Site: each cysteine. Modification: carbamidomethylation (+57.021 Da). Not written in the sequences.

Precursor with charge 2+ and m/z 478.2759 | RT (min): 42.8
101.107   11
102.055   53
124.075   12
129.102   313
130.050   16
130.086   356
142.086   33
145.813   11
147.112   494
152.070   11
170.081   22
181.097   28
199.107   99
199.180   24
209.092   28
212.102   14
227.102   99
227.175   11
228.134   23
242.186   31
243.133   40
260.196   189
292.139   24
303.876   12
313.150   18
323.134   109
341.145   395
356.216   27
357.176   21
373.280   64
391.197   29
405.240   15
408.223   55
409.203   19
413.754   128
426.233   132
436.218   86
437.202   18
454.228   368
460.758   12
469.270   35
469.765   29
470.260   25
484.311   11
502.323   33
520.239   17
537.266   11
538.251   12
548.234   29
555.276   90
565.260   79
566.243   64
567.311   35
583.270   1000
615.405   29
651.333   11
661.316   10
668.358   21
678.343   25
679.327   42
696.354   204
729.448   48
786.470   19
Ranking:
1. EPNLIELK - tentative, 40%
2. EPLNIELK - doubtful, 30%
3. other - doubtful, 30%
Measured neutral mass: 954.537 Da
What each peak is for the first candidate: 147.112 (y1) | 260.196 (y2) | 502.323 (y4) | 615.405 (y5) | 729.448 (y6) | 413.754 (y7²⁺) | 227.102 (b2) | 341.145 (b3) | 454.228 (b4) | 567.311 (b5) | 696.354 (b6) | 129.102 (y1-H2O) | 130.086 (y1-NH3) | 242.186 (y2-H2O) | 484.311 (y4-H2O) | 405.240 (y7-NH3²⁺) | 209.092 (b2-H2O) | 323.134 (b3-H2O) | 436.218 (b4-H2O) | 437.202 (b4-NH3) | 678.343 (b6-H2O) | 679.327 (b6-NH3) | 102.055 (a1) | 199.107 (a2) | 313.150 (a3) | 426.233 (a4) | 668.358 (a6) | 469.270 (precursor-H2O²⁺) | 469.765 (precursor-NH3²⁺) | 199.180 (LI-CO internal) | 212.102 (PN internal) | 227.175 (LI internal) | 228.134 (NL internal) | 243.133 (IE internal) | 356.216 (LIE internal) | 470.260 (NLIE internal) | 101.107 (Imm-K)

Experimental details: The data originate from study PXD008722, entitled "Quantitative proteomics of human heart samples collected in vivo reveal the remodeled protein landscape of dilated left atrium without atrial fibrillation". The sample was obtained from Homo sapiens. Recorded for this sample: material: right atrium biopsy; clinical group: mitral valve regurgitation; fraction: 12. The proteins were cleaved with trypsin. Instrument: Q Exactive (fragmentation by HCD).